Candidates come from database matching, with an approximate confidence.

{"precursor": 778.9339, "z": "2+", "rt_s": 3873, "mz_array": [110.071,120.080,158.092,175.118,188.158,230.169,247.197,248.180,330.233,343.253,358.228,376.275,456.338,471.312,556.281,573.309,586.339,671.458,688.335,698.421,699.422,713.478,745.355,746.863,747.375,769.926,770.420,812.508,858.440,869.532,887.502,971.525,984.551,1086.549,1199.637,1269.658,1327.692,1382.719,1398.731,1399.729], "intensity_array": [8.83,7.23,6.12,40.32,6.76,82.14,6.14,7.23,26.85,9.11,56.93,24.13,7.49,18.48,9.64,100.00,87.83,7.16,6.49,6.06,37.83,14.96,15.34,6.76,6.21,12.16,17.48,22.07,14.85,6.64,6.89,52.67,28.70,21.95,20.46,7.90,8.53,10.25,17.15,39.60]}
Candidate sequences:
#1 [TMT6plex]-QLDILGDNGNLR - 0.99
PTMs: a TMT 6/10/11-plex tag on the N-terminus
Molecular formula: C63[13C]4H114N19[15N]O22
Calculated monoisotopic mass: 1555.8521 Da
Precursor error: +0.7 ppm
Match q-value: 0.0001
Observed mass: 1555.853 Da
Ions assigned: y1 at 175.118, y5 at 573.309, y6 at 688.335, y7 at 745.355, y8 at 858.440, y9 at 971.525, y10 at 1086.549, y11 at 1199.637, b1 at 358.228, b2 at 471.312, b3 at 586.339, b4 at 699.422, b5 at 812.508, b6 at 869.532, b7 at 984.551, b10 at 1269.658, y1-17 at 158.092, y5-17 at 556.281, a1 at 330.233, prec-18^2 at 769.926, prec-17^2 at 770.420, tag ion at 230.169

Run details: The study covers Homo sapiens and Mus musculus. Lysis, reduction/alkylation, SP3 trypsin digestion, TMT isobaric labelling, pooling, offline high pH reversed-phase fractionation; nanoLC C18 with DDA on Orbitrap Fusion Lumos, positive mode. The sample: method: TMT isobaric labelling, high pH reversed-phase fractionation, nanoLC-MS/MS DDA; fraction: fraction 11. Digestion was done with trypsin. Fragmentation was carried out by HCD.